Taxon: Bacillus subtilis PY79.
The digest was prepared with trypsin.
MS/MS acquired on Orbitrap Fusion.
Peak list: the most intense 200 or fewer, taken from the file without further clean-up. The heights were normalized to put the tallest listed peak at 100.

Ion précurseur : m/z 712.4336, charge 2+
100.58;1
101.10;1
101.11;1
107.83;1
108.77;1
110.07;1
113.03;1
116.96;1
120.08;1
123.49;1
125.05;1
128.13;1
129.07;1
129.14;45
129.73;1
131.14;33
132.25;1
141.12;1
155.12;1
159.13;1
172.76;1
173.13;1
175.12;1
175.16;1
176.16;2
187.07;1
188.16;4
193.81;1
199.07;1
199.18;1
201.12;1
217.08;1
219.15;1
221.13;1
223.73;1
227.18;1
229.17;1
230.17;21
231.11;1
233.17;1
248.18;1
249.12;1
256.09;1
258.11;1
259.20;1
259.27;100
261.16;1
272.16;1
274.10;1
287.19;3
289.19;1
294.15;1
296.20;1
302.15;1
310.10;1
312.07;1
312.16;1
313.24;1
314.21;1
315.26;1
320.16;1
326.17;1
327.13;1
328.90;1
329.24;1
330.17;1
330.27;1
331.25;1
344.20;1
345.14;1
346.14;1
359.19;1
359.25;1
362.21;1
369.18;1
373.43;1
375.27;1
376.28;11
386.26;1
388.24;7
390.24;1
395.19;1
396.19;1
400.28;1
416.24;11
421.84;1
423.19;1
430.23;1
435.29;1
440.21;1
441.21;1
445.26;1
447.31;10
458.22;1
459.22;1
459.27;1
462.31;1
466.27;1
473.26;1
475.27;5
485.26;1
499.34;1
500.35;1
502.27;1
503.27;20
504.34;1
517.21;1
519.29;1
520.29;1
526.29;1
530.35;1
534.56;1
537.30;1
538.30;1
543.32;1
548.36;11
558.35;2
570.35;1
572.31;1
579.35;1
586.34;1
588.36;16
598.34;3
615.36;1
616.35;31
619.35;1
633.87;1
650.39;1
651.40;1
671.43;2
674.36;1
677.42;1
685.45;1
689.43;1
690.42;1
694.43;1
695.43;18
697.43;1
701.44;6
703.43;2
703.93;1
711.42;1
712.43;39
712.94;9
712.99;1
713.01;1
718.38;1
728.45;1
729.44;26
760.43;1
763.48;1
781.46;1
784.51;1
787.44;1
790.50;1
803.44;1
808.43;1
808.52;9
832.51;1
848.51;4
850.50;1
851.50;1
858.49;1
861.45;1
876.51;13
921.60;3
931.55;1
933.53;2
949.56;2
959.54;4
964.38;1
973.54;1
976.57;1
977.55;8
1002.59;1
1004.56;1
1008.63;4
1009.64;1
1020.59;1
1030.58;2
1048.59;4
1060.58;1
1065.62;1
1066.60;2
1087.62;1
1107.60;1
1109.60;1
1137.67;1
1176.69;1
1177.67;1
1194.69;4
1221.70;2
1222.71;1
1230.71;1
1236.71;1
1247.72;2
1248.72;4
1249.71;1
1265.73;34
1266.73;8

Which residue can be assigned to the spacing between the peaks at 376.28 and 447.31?
The interval measures 71.03 and matches alanine (A), residue mass 71.04.

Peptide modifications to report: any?
Yes. Modification(s): a TMT 6/10/11-plex tag on the N-terminus and a TMT 6/10/11-plex tag on K9.

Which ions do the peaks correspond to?
y1 +K[TMT6plex]: 376.28
y2 +A: 447.31
y3 +T: 548.36
y4 +F: 695.43
y5 +I: 808.52
y6 +L: 921.60
y7 +S: 1008.63
y8 +E: 1137.67
b1 +[TMT6plex]-G: 287.19
b2 +E: 416.24
b3 +S: 503.27
b4 +L: 616.35
b5 +I: 729.44
b6 +F: 876.51
b7 +T: 977.55
b8 +A: 1048.59
y1-17: 359.25
y3-18: 530.35
y4-18: 677.42
y5-18: 790.50
b3-18: 485.26
b4-18: 598.34
b6-18: 858.49
b7-18: 959.54
b8-18: 1030.58
a1: 259.20
a2: 388.24
a3: 475.27
a4: 588.36
a5: 701.44
a6: 848.51
a7: 949.56
a8: 1020.59
precursor-18^2: 703.43
precursor^2: 712.43
int(SL-28): 173.13
int(ES-18): 199.07
int(LI-28): 199.18
int(SL): 201.12
int(ES): 217.08
int(FT-28): 221.13
int(LI): 227.18
int(FT-18): 231.11
int(IF-28): 233.17
int(FT): 249.12
int(IF): 261.16
int(SLI-18): 296.20
int(FTA-18): 302.15
int(ESL-18): 312.16
int(SLI): 314.21
int(FTA): 320.16
int(ESL): 330.17
int(IFT-18): 344.20
int(IFT): 362.21
imm F: 120.08
tag ion: 230.17
tag reporter: 128.13
tag reporter: 129.14
tag reporter: 131.14
precursor-18^2 M+1: 703.93
precursor^2 M+1: 712.94

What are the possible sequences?
#1 [TMT6plex]-GESLIFTAK[TMT6plex] (prob. 95%)